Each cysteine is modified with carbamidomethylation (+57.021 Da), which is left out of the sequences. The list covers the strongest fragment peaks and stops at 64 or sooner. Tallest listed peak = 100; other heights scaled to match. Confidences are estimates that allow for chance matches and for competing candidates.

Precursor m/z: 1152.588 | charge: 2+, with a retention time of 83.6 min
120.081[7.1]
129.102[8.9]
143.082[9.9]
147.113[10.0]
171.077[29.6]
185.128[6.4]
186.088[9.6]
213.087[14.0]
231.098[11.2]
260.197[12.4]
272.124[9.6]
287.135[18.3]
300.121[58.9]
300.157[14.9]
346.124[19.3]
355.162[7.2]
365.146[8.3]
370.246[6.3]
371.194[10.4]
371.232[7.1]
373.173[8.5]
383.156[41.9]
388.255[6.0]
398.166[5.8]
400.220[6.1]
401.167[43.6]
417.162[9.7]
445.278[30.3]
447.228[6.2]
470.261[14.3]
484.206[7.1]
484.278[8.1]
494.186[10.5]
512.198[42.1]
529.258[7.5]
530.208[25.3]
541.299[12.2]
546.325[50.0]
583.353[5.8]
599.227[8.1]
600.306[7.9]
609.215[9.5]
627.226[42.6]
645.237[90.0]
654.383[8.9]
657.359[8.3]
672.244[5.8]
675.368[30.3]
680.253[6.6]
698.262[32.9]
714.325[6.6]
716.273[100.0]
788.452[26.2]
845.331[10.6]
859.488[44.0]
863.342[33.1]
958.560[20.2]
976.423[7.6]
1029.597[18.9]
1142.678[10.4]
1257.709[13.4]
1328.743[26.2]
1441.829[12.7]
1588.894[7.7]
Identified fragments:
- y1+, 147.113
- y2+, 260.197
- y3+, 388.255
- y4+, 445.278
- y5+, 546.325
- y6+, 675.368
- y7+, 788.452
- y8+, 859.488
- y9+, 958.560
- y10+, 1029.597
- y11+, 1142.678
- y12+, 1257.709
- y13+, 1328.743
- y14+, 1441.829
- y15+, 1588.894
- b2+, 171.077
- b3+, 300.121
- b4+, 401.167
- b5+, 530.208
- b6+, 645.237
- b7+, 716.273
- b8+, 863.342
- b9+, 976.423
- y1-H2O+, 129.102
- y3-H2O+, 370.246
- y3-NH3+, 371.232
- y6-H2O+, 657.359
- b4-H2O+, 383.156
- b5-H2O+, 512.198
- b6-H2O+, 627.226
- b7-H2O+, 698.262
- b8-H2O+, 845.331
- a2+, 143.082
- a3+, 272.124
- a4+, 373.173
- int(IA), 185.128
- int(GQ), 186.088
- int(ET-H2O), 213.087
- int(ET), 231.098
- int(TGQ), 287.135
- int(IAD), 300.157
- int(TED), 346.124
- int(ADLA), 371.194
- int(TGQI), 400.220
- int(GETE), 417.162
- immonium F, 120.081
Possible identities:
1. (+26)-SGETEDAFIADLAVALETGQIK (confidence 90%)
Share of listed intensity explained: 88%
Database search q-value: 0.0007
From protein: Enolase (eno, Q73P50)
Protein positions: 371-392
Protein's organism: Treponema denticola
Measured neutral mass: 2303.161 Da
Stretches of unproven order: S1-G2

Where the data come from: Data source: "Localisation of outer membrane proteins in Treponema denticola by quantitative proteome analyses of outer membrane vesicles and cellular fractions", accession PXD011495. Sample: Treponema denticola ATCC 35405. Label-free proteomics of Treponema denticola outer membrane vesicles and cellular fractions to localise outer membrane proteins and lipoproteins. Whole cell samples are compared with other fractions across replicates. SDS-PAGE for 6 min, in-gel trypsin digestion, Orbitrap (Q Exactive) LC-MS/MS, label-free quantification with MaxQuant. Experimental condition: strain: ATCC 35405. Proteolysis was carried out with trypsin. MS instrument: Q Exactive | fragmentation: HCD.